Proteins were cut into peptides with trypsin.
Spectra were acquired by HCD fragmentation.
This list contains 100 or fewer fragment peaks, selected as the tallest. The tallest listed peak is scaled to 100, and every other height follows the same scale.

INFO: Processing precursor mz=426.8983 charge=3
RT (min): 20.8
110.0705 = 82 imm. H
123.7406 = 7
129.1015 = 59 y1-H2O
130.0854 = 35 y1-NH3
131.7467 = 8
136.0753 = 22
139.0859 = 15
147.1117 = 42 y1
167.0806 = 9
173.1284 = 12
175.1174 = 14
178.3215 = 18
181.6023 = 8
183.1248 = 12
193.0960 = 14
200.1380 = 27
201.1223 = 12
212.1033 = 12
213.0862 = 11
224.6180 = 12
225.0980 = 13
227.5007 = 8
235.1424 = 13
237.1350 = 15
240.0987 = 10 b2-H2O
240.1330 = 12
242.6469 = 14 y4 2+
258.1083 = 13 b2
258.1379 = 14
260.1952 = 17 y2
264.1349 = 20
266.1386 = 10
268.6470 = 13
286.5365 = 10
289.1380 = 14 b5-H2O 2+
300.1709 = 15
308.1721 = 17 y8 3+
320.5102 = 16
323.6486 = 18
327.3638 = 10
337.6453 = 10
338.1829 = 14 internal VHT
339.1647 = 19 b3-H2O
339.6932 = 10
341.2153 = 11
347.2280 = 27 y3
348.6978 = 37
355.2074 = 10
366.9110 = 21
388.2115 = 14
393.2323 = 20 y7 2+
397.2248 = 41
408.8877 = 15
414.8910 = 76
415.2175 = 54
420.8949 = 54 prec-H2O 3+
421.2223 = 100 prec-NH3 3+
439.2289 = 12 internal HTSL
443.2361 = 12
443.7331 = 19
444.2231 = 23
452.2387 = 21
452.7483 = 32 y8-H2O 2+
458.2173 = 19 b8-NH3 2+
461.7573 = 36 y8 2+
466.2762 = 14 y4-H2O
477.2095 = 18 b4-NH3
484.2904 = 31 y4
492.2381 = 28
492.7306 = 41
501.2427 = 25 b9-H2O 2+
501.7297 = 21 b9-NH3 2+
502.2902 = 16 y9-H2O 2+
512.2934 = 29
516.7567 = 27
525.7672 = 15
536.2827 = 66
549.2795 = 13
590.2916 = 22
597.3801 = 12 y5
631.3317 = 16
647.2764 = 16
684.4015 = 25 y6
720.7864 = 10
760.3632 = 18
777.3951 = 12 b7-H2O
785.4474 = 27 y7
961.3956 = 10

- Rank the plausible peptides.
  {"QEVHTSLHSIK": "secure"}